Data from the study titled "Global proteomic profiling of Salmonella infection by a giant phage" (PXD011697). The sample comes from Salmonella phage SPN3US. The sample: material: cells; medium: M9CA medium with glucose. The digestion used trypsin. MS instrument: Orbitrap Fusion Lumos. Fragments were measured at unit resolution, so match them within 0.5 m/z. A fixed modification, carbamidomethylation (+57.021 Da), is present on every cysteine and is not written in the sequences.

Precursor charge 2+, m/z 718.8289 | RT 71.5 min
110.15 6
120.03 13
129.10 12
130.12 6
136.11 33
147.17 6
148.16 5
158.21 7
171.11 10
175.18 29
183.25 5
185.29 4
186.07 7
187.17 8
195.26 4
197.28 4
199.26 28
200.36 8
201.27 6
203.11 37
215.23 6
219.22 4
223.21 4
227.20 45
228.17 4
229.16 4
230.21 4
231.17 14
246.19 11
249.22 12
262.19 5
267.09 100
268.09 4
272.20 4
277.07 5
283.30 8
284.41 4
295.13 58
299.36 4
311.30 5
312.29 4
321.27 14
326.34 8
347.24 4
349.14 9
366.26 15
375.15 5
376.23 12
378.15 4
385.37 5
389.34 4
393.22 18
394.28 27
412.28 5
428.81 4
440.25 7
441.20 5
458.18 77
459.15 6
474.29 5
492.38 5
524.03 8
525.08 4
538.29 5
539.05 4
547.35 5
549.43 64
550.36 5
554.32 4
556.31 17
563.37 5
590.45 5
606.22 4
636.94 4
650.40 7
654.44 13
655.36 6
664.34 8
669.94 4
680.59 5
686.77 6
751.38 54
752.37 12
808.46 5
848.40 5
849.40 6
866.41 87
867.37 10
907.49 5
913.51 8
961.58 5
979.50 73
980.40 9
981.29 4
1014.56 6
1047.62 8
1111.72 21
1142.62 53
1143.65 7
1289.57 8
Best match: M[+15.9949]FYLDSDGVFAR
Estimated probability: 99%
Alternative assignments: none
Formula: C65H93N15O20S | Calculated monoisotopic mass: 1435.6442 Da | Mass error: -0.7 ppm | Explained intensity: 57% | Bond coverage: 11 of 11 | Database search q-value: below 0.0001 | Precursor neutral mass: 1435.643 Da
Peak identities: 136.11 (Y immonium); 175.18 (y1); 246.19 (y2); 267.09 (a2); 277.07 (b2-H2O); 295.13 (b2); 375.15 (y3-H2O); 376.23 (y3-NH3 or y7++); 393.22 (y3); 440.25 (b3-H2O); 458.18 (b3); 459.15 (b3 isotope); 474.29 (y4-H2O); 492.38 (y4); 549.43 (y5); 550.36 (y5 isotope); 664.34 (y6); 751.38 (y7); 752.37 (y7 isotope); 848.40 (y8-H2O); 849.40 (y8-NH3); 866.41 (y8); 867.37 (y8 isotope); 961.58 (y9-H2O); 979.50 (y9); 980.40 (y9 isotope); 1142.62 (y10); 1143.65 (y10 isotope); 1289.57 (y11)